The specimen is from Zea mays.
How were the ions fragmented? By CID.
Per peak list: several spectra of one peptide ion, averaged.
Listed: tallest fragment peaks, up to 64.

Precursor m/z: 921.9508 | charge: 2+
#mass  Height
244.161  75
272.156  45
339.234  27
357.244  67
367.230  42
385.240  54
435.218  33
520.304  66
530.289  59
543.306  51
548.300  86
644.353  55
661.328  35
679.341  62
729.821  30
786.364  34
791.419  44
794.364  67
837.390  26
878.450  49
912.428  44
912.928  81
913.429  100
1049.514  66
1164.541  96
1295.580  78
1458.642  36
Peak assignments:
- 244.161: y2
- 272.156: b3
- 339.234: y3-H2O
- 357.244: y3
- 367.230: b4-H2O
- 385.240: b4
- 435.218: GTLY internal
- 520.304: a5
- 530.289: b5-H2O
- 543.306: y5
- 548.300: b5
- 644.353: y6
- 661.328: b6-H2O
- 679.341: b6
- 729.821: y13²⁺
- 786.364: y14²⁺
- 791.419: y7
- 794.364: b7
- 878.450: y8
- 912.928: precursor-H2O²⁺
- 913.429: precursor-NH3²⁺
- 1049.514: y10
- 1164.541: y11
- 1295.580: y12
- 1458.642: y13
Leading candidate: LGTLYMDGNSFTGEIPK
ID confidence: high
Mods: none
Monoisotopic mass: 1841.8870 Da
Explained intensity: 95%
Stretches of unproven order: L1-T3, G8-N9, G13-E14, P16-K17